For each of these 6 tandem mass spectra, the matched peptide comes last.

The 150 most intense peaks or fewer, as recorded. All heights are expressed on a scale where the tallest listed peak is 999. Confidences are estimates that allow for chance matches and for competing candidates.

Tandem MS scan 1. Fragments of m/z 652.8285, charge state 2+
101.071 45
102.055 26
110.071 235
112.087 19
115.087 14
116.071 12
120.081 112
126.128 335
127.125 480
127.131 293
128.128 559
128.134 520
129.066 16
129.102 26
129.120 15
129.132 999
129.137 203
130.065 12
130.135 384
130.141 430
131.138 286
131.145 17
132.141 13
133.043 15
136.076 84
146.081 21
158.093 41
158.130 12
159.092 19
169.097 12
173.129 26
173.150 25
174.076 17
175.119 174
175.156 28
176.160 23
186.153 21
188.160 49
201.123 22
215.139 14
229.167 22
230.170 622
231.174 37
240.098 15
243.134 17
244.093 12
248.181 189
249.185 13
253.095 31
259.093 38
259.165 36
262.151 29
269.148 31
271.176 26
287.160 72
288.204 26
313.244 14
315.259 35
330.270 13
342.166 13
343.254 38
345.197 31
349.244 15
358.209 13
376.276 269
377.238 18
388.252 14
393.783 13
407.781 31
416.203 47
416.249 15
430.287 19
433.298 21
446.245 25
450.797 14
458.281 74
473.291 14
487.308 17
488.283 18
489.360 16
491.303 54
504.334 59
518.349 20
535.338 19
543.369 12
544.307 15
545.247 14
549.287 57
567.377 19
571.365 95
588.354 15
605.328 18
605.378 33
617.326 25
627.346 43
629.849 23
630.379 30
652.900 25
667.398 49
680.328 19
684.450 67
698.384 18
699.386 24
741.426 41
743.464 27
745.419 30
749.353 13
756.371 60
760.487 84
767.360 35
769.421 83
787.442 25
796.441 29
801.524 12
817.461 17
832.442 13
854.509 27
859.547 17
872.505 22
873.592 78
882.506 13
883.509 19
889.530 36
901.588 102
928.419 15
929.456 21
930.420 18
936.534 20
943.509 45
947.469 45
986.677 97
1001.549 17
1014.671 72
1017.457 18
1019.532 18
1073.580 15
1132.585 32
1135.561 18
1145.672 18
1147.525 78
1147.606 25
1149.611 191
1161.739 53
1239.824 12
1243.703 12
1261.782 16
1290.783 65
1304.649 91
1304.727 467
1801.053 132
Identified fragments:
112.087 → immonium R-NH3
120.081 → immonium F
126.128 → reporter ion
127.125 → reporter ion
127.131 → reporter ion
128.128 → reporter ion
128.134 → reporter ion
129.132 → reporter ion
129.137 → reporter ion
130.135 → reporter ion
130.141 → reporter ion
131.138 → reporter ion
131.145 → reporter ion
132.141 → reporter ion isotope
136.076 → immonium Y
158.093 → y1-NH3
175.119 → y1
230.170 → cleaved tag
231.174 → cleaved tag isotope
271.176 → y2-NH3
288.204 → y2
349.244 → a1
358.209 → y3-NH3
377.238 → b1
416.249 → b2-H2O
549.287 → b3
680.328 → b4
749.353 → b5-H2O
756.371 → y6
767.360 → b5
928.419 → y8
930.420 → b6
1017.457 → b7
1304.649 → p
Candidates, best first:
#1 [+229.1629]-FGDMSYSIR | highly likely, 90%

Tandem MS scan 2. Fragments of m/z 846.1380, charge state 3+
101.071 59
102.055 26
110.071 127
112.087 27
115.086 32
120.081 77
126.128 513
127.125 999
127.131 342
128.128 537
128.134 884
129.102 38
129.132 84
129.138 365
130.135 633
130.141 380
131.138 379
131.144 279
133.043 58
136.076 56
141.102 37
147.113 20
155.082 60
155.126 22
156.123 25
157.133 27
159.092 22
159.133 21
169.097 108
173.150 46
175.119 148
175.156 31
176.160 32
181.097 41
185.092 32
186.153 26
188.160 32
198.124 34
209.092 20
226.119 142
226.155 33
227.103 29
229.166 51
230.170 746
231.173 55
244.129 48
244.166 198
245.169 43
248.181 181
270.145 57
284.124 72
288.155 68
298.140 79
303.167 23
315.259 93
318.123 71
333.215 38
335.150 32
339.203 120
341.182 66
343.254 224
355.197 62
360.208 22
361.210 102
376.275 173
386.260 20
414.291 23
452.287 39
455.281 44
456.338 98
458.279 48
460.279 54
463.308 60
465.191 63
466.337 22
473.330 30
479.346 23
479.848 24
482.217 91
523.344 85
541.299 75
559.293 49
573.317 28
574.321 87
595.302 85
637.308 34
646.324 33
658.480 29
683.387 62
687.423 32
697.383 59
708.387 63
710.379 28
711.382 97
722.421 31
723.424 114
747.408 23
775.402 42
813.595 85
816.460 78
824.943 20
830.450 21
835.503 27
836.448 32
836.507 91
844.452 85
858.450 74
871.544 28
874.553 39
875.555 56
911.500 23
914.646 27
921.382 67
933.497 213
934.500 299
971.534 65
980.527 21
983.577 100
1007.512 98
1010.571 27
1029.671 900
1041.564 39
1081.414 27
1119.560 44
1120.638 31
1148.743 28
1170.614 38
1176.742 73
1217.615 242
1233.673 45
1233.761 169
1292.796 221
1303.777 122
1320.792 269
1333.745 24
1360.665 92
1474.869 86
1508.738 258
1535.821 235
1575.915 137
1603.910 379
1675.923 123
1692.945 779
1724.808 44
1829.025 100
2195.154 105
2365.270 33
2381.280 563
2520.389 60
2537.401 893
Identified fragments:
101.071 → immonium Q
102.055 → immonium E
112.087 → immonium R-NH3
120.081 → immonium F
126.128 → reporter ion
127.125 → reporter ion
127.131 → reporter ion
128.128 → reporter ion
128.134 → reporter ion
129.132 → reporter ion
129.138 → reporter ion
130.135 → reporter ion
130.141 → reporter ion
131.138 → reporter ion
131.144 → reporter ion
133.043 → immonium C(cam)
175.119 → y1
230.170 → cleaved tag
231.173 → cleaved tag isotope
284.124 → int PGE
315.259 → a1
318.123 → y2-NH3
335.150 → y2
339.203 → int PQI
343.254 → b1
452.287 → int PQII
456.338 → b2
465.191 → y3-NH3
482.217 → y3
595.302 → y4
687.423 → int IK[+229.1629]TD
708.387 → y5
813.595 → b3
836.448 → y6
914.646 → b4
933.497 → y7
1029.671 → b5
1119.560 → y9
1148.743 → a6
1176.742 → b6
1233.761 → b7
1292.796 → a8
1303.777 → b8-NH3
1320.792 → b8
1360.665 → y12
1474.869 → b10
1575.915 → a11
1603.910 → b11
1829.025 → b13
Candidates, best first:
#1 [+229.1629]-IIK[+229.1629]TDFGSPGEPQIIFC[+57.0215]R | almost certain, 99%

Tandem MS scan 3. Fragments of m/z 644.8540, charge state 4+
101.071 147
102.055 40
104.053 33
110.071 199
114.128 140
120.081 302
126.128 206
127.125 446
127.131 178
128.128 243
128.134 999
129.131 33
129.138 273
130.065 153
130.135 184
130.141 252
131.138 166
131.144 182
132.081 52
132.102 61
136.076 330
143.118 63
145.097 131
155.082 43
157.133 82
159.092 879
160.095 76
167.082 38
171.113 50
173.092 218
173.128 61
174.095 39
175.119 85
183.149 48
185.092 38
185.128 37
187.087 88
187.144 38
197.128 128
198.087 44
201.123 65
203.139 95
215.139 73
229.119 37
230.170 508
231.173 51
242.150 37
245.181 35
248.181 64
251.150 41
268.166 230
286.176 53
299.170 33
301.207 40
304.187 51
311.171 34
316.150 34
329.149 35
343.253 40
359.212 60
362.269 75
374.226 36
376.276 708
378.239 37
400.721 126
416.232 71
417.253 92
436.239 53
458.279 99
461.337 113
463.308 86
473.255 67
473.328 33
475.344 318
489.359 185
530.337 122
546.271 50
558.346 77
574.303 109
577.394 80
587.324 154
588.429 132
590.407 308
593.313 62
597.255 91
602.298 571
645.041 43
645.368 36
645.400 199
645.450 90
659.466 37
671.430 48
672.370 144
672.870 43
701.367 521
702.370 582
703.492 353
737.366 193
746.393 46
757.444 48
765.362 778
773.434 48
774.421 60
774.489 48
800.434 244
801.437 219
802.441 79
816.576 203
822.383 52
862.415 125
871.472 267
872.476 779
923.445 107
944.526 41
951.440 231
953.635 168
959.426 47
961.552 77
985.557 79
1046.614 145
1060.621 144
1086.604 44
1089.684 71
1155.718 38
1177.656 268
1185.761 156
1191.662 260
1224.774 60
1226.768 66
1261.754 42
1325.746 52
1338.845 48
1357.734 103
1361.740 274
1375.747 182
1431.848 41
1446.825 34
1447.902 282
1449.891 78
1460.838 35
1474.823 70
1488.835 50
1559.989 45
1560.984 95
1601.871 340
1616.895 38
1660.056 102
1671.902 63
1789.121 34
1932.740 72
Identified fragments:
101.071 → immonium Q
102.055 → immonium E
104.053 → immonium M
110.071 → immonium H
126.128 → reporter ion
127.125 → reporter ion
127.131 → reporter ion
128.128 → reporter ion
128.134 → reporter ion
129.131 → reporter ion
129.138 → reporter ion
130.135 → reporter ion
130.141 → reporter ion
131.138 → reporter ion
131.144 → reporter ion
136.076 → immonium Y
159.092 → immonium W
160.095 → immonium W isotope
230.170 → cleaved tag
231.173 → cleaved tag isotope
245.181 → y2 2+
299.170 → int GLQ
301.207 → b1
376.276 → y1
416.232 → b2
473.255 → b3
489.359 → y2
574.303 → a4
590.407 → y3
602.298 → b4
703.492 → y4
737.366 → a5
765.362 → b5
816.576 → y5
923.445 → a6
951.440 → b6
953.635 → y6
1325.746 → y9-NH3
Candidates, best first:
#1 [+229.1629]-ADGEYWLGLQNM[+15.9949]HLLTLK[+229.1629] | almost certain, 99%

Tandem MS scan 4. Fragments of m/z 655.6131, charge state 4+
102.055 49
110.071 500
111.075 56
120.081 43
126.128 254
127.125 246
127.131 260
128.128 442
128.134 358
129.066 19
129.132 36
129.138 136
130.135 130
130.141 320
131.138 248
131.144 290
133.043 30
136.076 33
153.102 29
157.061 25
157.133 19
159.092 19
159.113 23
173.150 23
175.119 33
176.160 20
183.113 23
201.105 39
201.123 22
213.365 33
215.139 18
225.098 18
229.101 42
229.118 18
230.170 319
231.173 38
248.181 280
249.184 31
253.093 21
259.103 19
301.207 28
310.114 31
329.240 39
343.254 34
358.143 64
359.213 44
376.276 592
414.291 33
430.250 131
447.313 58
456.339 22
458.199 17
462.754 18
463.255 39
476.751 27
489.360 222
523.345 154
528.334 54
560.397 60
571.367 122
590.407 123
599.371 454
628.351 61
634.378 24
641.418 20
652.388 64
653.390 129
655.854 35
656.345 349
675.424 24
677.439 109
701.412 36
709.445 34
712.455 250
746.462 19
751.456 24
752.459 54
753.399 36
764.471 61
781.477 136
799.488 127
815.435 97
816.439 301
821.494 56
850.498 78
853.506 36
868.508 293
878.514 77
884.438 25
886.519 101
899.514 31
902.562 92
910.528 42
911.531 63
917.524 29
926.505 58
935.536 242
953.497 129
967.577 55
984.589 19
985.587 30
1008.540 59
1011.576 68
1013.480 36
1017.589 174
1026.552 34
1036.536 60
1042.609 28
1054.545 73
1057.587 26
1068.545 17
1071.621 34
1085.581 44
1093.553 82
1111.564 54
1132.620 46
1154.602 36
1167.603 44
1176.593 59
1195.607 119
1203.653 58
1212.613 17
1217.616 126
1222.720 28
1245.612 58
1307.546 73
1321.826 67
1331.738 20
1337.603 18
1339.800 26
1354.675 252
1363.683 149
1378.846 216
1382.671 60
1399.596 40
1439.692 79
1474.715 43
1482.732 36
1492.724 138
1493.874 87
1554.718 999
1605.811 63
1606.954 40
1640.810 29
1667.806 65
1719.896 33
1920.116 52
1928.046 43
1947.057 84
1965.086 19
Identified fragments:
102.055 → immonium E
126.128 → reporter ion
127.125 → reporter ion
127.131 → reporter ion
128.128 → reporter ion
128.134 → reporter ion
129.132 → reporter ion
129.138 → reporter ion
130.135 → reporter ion
130.141 → reporter ion
131.138 → reporter ion
131.144 → reporter ion
136.076 → immonium Y
230.170 → cleaved tag
231.173 → cleaved tag isotope
359.213 → b1
376.276 → y1
430.250 → b2
489.360 → y2
709.445 → y4
753.399 → b5
868.508 → y12 2+
884.438 → b6
1013.480 → b7
1321.826 → y8
1378.846 → y9
1493.874 → y10
1606.954 → y11
1947.057 → y14-NH3
Candidates, best first:
#1 [+229.1629]-EAPEPMELDGPK[+229.1629]GTGYIK[+229.1629] | almost certain, 99%

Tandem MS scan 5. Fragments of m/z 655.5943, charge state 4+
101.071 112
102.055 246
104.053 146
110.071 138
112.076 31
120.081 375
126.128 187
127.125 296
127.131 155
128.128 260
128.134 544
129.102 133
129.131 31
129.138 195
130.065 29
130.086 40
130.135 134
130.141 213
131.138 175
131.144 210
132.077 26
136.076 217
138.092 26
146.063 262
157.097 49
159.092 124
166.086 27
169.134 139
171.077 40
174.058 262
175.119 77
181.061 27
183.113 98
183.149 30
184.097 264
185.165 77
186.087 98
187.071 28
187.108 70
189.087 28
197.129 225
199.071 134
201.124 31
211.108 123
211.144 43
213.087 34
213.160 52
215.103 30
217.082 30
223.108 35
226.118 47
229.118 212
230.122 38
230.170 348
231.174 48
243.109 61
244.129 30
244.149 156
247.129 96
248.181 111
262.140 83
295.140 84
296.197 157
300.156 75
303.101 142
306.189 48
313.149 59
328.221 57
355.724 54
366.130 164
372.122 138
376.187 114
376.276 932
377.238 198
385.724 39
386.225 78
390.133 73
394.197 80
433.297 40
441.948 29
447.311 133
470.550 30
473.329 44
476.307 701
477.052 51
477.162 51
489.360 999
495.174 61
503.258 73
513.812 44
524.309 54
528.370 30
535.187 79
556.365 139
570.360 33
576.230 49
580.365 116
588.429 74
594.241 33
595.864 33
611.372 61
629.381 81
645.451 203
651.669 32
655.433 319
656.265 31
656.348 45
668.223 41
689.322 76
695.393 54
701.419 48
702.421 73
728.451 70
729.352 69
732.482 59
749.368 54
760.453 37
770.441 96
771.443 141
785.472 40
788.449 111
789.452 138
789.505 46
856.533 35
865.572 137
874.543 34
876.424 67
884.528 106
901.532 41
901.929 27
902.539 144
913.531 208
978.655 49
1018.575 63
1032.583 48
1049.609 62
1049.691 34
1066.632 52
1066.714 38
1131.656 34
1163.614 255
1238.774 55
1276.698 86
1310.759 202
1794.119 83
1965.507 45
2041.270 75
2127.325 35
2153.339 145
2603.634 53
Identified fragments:
101.071 → immonium Q
102.055 → immonium E
104.053 → immonium M
126.128 → reporter ion
127.125 → reporter ion
127.131 → reporter ion
128.128 → reporter ion
128.134 → reporter ion
129.131 → reporter ion
129.138 → reporter ion
130.135 → reporter ion
130.141 → reporter ion
131.138 → reporter ion
131.144 → reporter ion
136.076 → immonium Y
146.063 → a1
174.058 → b1
226.118 → int SGV-H2O
230.170 → cleaved tag
231.174 → cleaved tag isotope
244.129 → int SGV
296.197 → int PVV
303.101 → b2
366.130 → int SYD
372.122 → b3-H2O
376.276 → y1
390.133 → b3
489.360 → y2
495.174 → int ESYD
524.309 → int PVVID
535.187 → b4-H2O
588.429 → y3
645.451 → y4
668.223 → b5
732.482 → y5
789.505 → y6
1018.575 → y8
1131.656 → y9
Candidates, best first:
#1 [+42.0106]-MESYDVIANQPVVIDNGSGVIK[+229.1629] | almost certain, 99%

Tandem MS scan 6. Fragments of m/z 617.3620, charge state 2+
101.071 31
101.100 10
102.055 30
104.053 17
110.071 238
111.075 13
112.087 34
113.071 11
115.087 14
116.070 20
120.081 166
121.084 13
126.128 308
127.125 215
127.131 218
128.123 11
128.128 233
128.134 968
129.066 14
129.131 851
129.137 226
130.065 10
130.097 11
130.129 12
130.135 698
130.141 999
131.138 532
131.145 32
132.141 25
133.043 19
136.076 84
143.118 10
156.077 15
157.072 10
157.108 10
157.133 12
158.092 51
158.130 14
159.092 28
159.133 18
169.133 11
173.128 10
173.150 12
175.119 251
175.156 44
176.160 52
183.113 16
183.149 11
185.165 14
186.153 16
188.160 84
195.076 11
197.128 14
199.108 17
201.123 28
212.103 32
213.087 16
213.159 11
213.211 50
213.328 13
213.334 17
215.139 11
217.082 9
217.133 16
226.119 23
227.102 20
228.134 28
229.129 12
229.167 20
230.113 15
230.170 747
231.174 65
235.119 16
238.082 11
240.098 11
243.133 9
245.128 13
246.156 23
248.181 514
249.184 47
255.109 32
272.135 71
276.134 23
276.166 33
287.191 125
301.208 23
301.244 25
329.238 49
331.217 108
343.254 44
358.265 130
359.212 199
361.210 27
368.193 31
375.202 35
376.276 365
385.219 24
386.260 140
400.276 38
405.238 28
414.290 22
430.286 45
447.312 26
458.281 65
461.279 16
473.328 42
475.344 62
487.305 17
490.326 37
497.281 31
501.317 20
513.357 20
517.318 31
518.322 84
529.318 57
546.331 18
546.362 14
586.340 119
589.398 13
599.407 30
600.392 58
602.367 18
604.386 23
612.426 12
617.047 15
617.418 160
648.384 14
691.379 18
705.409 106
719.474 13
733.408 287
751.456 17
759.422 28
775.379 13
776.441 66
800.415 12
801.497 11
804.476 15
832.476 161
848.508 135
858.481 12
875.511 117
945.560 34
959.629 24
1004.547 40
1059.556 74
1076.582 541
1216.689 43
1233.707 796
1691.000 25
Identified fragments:
102.055 → immonium E
112.087 → immonium R-NH3
120.081 → immonium F
121.084 → immonium F isotope
126.128 → reporter ion
127.125 → reporter ion
127.131 → reporter ion
128.123 → reporter ion
128.128 → reporter ion
128.134 → reporter ion
129.131 → reporter ion
129.137 → reporter ion
130.129 → reporter ion
130.135 → reporter ion
130.141 → reporter ion
131.138 → reporter ion
131.145 → reporter ion
132.141 → reporter ion isotope
157.108 → y1-H2O
158.092 → y1-NH3
175.119 → y1
228.134 → int VAG
230.170 → cleaved tag
231.174 → cleaved tag isotope
272.135 → y2-NH3
276.134 → int AGF
331.217 → a1
359.212 → b1
375.202 → int VAGF
385.219 → y3-NH3
430.286 → a2
458.281 → b2
501.317 → y4
529.318 → b3
586.340 → b4
648.384 → y5
705.409 → y6
733.408 → b5
759.422 → y7-NH3
776.441 → y7
832.476 → b6
858.481 → y8-NH3
875.511 → y8
945.560 → b7
1233.707 → p
Candidates, best first:
#1 [+229.1629]-EVAGFVLNR | almost certain, 99%

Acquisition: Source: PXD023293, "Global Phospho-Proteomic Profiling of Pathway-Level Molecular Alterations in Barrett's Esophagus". The origin of the sample is Homo sapiens. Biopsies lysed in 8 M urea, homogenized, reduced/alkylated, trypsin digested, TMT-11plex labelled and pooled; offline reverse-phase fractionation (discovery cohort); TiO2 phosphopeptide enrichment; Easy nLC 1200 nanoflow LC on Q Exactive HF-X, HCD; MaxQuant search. Enzyme: trypsin. The peptides were measured on Q Exactive HF-X. The software merged each recognised isotope cluster into one peak at charge 1.